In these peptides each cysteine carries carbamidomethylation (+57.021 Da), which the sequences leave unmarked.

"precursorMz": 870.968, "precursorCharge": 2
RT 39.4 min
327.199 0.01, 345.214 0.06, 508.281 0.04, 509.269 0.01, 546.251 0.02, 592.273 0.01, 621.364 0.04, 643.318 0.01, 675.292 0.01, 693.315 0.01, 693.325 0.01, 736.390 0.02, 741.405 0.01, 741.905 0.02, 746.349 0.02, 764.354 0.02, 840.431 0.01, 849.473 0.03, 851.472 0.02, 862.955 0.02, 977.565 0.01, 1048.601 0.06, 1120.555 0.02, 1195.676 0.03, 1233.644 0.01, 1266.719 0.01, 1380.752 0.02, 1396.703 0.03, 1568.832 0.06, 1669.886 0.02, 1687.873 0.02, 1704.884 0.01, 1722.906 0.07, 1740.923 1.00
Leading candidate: ATSTNAFAKLDIYPTK, 99%
Elemental formula: C79H125N19O25 | Calculated monoisotopic mass: 1739.9094 Da | Explained intensity: 88% | Bonds covered: 13 of 15 | Protein: T9SS C-terminal target domain-containing protein (D1632_00030, A0A3M7LGI3) | Residues: 295-310 | Order taken from the database: P14-K16
Assigned peaks: 327.20 [y3-18] | 345.21 [y3] | 508.28 [y4] | 546.25 [b6] | 621.36 [y5] | 693.33 [b7] | 736.39 [y6] | 741.41 [y13(2+)] | 741.91 [y13(2+) 13C] | 746.35 [b8-18] | 764.35 [b8] | 849.47 [y7] | 977.57 [y8] | 1048.60 [y9] | 1120.56 [b11] | 1195.68 [y10] | 1233.64 [b12] | 1266.72 [y11] | 1380.75 [y12] | 1396.70 [b13] | 1568.83 [y14] | 1669.89 [y15] | 1740.92 [precursor]

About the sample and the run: The sample comes from Chryseobacterium nematophagum. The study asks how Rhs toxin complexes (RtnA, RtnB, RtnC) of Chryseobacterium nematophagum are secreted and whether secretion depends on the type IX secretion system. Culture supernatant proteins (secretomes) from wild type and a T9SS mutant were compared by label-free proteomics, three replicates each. Conditions of this sample: material: culture supernatant (secreted proteins); genotype: wild type; time: overnight culture; extract: TCA precipitation. Digestion of the proteins employed trypsin. The instrument was timsTOF HT.